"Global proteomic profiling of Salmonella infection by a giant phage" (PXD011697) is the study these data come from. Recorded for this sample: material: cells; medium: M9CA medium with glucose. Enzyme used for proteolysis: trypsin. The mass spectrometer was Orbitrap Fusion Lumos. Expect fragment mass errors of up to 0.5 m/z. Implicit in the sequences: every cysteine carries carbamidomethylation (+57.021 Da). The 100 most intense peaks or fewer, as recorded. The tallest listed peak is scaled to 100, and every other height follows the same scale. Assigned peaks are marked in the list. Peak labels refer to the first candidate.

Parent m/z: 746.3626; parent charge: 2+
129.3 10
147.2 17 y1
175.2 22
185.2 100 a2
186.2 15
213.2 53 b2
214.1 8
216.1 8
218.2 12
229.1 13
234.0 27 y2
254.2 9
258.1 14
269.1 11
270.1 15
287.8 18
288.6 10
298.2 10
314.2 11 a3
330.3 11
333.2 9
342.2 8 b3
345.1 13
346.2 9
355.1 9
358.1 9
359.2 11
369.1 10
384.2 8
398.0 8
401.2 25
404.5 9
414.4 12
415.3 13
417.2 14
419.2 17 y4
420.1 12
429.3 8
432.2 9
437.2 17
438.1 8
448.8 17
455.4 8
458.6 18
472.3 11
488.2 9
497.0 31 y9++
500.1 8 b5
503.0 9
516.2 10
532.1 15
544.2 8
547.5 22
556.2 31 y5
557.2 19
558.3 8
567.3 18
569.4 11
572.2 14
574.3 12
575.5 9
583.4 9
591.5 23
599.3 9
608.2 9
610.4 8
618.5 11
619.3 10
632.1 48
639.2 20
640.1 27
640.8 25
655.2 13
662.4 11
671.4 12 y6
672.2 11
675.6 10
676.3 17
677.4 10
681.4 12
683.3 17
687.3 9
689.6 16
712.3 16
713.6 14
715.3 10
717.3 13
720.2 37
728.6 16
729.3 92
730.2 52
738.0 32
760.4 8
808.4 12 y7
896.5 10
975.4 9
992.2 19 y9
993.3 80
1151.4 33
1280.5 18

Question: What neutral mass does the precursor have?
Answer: M = (m/z − 1.00728) × 2 = 1490.711 Da.

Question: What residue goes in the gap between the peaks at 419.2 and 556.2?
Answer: Between the peaks lies a gap of 137.0, matching histidine (H), for which the residue mass is 137.1.

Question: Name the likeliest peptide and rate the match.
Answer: IVEGTPSHDHGQSK, probability 99%